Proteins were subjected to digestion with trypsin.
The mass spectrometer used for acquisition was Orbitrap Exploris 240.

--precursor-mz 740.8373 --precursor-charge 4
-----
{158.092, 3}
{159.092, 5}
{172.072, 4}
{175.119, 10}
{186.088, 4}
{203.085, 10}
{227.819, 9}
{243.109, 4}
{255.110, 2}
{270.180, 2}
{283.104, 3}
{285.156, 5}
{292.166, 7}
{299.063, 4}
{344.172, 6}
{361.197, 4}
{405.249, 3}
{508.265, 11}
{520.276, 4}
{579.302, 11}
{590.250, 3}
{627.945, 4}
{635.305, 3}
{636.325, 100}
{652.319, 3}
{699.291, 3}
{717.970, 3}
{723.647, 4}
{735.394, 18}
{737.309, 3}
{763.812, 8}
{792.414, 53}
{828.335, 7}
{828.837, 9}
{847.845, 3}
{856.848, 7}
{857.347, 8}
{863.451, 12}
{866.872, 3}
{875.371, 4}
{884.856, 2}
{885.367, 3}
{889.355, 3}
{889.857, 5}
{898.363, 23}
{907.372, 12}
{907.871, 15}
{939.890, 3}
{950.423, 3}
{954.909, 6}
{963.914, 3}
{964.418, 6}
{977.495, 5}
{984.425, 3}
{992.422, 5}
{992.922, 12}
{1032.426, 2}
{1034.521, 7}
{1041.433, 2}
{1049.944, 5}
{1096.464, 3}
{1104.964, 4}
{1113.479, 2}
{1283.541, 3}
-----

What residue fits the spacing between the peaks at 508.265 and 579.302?
gap=71.037; residue=alanine (A); residue mass=71.037

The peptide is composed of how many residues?
A total of 26 residues.

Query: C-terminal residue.
R (arginine).

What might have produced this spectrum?
YKLDDM(ox)SYHNNEEGTLGNAGVGAFWR - confident

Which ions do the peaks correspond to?
y1 175.119
y2 361.197
y3 508.265
y4 579.302
y5 636.325
y6 735.394
y7 792.414
y8 863.451
y9 977.495
y10 1034.521
b2 292.166
b3 405.249
b4 520.276
b5 635.305
b8 1032.426
b10 1283.541
b11^2+ 699.291
b12^2+ 763.812
b13^2+ 828.335
b14^2+ 856.848
b15^2+ 907.372
b16^2+ 963.914
b17^2+ 992.422
b19^3+ 723.647
b20^2+ 1113.479
y1-17 158.092
y2-17 344.172
b14-18^2+ 847.845
b15-18^2+ 898.363
b16-18^2+ 954.909
b20-17^2+ 1104.964
int(GN) 172.072
int(NA) 186.088
int(GNA) 243.109
int(LGN) 285.156
immonium W 159.092
b13^2+ iso1 828.837
b14^2+ iso1 857.347
b15^2+ iso1 907.871
b16^2+ iso1 964.418

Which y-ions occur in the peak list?
y1, y2, y3, y4, y5, y6, y7, y8, y9 and y10.

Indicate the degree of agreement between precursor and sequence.
The theoretical m/z is 740.8372, which gives an error of +0.2 ppm.